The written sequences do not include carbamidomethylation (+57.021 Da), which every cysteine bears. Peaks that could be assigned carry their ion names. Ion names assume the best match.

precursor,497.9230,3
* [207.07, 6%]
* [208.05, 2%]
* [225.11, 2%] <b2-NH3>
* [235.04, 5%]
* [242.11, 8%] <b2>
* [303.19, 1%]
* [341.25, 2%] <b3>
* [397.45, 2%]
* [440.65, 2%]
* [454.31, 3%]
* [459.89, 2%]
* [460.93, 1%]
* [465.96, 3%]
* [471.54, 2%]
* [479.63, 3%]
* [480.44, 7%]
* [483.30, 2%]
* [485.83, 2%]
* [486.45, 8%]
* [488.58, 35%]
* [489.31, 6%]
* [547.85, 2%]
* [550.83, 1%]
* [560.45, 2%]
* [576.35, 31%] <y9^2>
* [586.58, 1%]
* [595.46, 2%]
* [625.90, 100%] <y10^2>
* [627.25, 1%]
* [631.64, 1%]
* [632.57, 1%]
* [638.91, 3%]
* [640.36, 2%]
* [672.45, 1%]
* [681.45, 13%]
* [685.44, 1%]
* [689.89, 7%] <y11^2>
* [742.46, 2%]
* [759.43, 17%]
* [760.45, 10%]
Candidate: LQVGYNEDEIRR (high)
Mass error: -0.4 ppm; Matched intensity: 49%; Bonds covered: 3 of 11; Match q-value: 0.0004; Protein: Global transcriptional regulator Spx (spx, P60378); Residues: 101-112

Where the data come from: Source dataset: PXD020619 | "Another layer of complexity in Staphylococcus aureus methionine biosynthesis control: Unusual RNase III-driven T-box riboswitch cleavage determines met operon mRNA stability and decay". The sample material stems from Staphylococcus aureus subsp. aureus str. Newman. Digest: trypsin. Fragmentation used: CID. MS2 resolution: low (0.5 m/z tolerance).